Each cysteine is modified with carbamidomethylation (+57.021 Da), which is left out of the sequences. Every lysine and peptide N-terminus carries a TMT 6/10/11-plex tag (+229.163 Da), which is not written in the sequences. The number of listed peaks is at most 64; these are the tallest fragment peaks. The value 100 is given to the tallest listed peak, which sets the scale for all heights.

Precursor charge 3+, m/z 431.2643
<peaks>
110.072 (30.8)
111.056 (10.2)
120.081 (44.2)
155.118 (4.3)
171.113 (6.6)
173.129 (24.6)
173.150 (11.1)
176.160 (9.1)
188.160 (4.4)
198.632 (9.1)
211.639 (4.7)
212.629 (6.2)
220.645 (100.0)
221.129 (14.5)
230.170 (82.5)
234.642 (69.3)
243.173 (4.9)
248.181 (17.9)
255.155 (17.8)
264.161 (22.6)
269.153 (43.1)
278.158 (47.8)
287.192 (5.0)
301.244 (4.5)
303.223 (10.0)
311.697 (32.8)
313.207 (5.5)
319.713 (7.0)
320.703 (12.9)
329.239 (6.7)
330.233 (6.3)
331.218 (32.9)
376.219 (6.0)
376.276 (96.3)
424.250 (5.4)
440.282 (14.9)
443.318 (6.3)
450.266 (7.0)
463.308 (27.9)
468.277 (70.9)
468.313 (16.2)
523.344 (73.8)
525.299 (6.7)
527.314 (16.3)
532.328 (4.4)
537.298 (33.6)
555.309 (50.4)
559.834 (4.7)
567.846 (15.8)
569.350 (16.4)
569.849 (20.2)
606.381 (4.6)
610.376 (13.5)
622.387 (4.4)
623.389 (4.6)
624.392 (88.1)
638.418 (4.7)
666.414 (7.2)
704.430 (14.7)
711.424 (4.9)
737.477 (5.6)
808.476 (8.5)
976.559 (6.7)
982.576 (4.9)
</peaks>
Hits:
* THSITFK, 99%
Mods: only the fixed ones; Theoretical neutral mass: 1290.7702 Da; Precursor error: +0.7 ppm; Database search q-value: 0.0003; From protein: Titin (Ttn, A2ASS6); Location: 13771-13777; Residues whose order the peaks leave open: none
Fragment ions:
<peaks>
110.072 (30.8) immonium H
111.056 (10.2) none
120.081 (44.2) immonium F
155.118 (4.3) none
171.113 (6.6) none
173.129 (24.6) none
173.150 (11.1) none
176.160 (9.1) none
188.160 (4.4) none
198.632 (9.1) none
211.639 (4.7) none
212.629 (6.2) none
220.645 (100.0) none
221.129 (14.5) none
230.170 (82.5) cleaved tag
234.642 (69.3) b2^2
243.173 (4.9) none
248.181 (17.9) none
255.155 (17.8) none
264.161 (22.6) none
269.153 (43.1) b3-H2O^2
278.158 (47.8) b3^2
287.192 (5.0) none
301.244 (4.5) none
303.223 (10.0) a1
311.697 (32.8) none
313.207 (5.5) none
319.713 (7.0) none
320.703 (12.9) none
329.239 (6.7) none
330.233 (6.3) none
331.218 (32.9) b1
376.219 (6.0) b5-H2O^2
376.276 (96.3) y1
424.250 (5.4) none
440.282 (14.9) a2
443.318 (6.3) none
450.266 (7.0) b2-H2O
463.308 (27.9) none
468.277 (70.9) b2
468.313 (16.2) none
523.344 (73.8) y2
525.299 (6.7) none
527.314 (16.3) a3
532.328 (4.4) none
537.298 (33.6) b3-H2O
555.309 (50.4) b3
559.834 (4.7) none
567.846 (15.8) none
569.350 (16.4) none
569.849 (20.2) none
606.381 (4.6) y3-H2O
610.376 (13.5) none
622.387 (4.4) none
623.389 (4.6) none
624.392 (88.1) y3
638.418 (4.7) none
666.414 (7.2) none
704.430 (14.7) none
711.424 (4.9) none
737.477 (5.6) y4
808.476 (8.5) none
976.559 (6.7) none
982.576 (4.9) none
</peaks>

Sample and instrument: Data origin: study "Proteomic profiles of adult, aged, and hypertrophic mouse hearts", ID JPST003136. Sample from Mus musculus. The study examines how protein isoform usage in the mouse heart changes with age and with isoproterenol-induced pathological hypertrophy, compared with the fetal gene program. Adult and aged mice of both sexes received saline or isoproterenol by osmotic pump for 7 or 14 days. Left ventricle proteomes were multiplexed with TMT 10-plex. Experimental condition: strain: C57BL/6J; material: heart left ventricle. The sample was digested using trypsin. Recorded with HCD fragmentation (instrument: Q Exactive).